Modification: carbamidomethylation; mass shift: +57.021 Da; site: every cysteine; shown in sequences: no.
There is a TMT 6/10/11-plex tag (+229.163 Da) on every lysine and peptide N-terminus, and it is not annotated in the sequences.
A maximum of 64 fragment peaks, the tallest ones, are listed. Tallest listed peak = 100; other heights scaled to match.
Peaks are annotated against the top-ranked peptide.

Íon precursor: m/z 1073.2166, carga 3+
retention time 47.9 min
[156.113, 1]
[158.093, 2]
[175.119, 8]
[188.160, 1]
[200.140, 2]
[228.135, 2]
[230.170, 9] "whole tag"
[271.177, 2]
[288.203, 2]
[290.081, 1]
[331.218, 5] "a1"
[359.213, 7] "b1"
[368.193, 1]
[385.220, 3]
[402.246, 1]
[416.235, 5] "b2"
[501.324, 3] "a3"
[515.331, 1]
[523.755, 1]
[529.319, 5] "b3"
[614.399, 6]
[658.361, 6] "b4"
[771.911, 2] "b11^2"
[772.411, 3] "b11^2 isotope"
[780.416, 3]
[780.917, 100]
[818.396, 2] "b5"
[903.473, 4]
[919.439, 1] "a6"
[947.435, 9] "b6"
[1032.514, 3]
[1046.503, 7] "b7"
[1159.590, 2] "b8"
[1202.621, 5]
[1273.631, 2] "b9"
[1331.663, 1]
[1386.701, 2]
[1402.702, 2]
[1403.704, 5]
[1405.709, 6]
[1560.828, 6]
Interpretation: EGIECEVINLRTIRPMDIEAIEASVM, probability 0.90
PTMs: only the fixed ones
Calculated monoisotopic mass: 3216.6395 Da
Intensity explained: 29%
Bond coverage: 10 of 25
Protein match: Pyruvate dehydrogenase E1 component subunit beta, mitochondrial (Pdhb, Q9D051)
Residues: 259-284
Species: Mus musculus
Stretches of unproven order: L10-R11, T12-M26

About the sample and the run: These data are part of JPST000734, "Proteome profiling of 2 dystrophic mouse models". Species sampled: Mus musculus. Recorded for this sample: strain: C57BL/6 background; material: tibialis anterior muscle; health: mixed: healthy and Duchenne muscular dystrophy models; time: 16 weeks of age; multiplexed genotypes: wild type, mdx, mdx52 (3 mice each); fraction: IEF fraction 30. Digestion enzyme: trypsin. Measured on Q Exactive (HCD).